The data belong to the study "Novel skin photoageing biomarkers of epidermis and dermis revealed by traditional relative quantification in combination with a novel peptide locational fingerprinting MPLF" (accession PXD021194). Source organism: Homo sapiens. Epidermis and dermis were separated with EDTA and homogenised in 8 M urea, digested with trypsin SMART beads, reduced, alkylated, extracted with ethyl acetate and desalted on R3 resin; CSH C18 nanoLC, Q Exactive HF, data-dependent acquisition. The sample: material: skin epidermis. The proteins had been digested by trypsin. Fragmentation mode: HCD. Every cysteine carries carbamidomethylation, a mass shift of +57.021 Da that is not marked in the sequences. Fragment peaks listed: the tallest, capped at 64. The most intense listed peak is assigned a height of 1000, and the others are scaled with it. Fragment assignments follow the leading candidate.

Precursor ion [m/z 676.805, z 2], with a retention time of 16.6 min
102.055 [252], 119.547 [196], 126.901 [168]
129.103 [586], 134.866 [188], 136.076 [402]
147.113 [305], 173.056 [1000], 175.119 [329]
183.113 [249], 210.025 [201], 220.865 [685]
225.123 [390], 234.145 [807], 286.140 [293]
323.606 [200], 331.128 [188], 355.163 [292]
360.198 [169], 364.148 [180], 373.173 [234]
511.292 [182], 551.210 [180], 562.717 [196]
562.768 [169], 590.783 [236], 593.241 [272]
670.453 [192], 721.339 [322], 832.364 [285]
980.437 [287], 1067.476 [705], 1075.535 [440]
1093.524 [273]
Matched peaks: {"y1 +K": 147.113, "y2 +S": 234.145, "y5 +EDD": 593.241, "y6 +K": 721.339, "y8 +MQ": 980.437, "y9 +S": 1067.476, "y10^2 +I": 590.783, "b1 +(+43.01)-E": 173.056, "b2 +I": 286.140, "b3 +S": 373.173, "y1-18": 129.103, "y7-17": 832.364, "b3-18": 355.163, "E immonium": 102.055}
Rank 1: (+43.01)-EISMQKEDDSK (high, 90%)
PTMs: carbamylation on the N-terminus
Calculated mass: 1351.5926 Da
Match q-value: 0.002
Protein match: Desmoplakin (DSP, P15924)
Precursor neutral mass: 1351.595 Da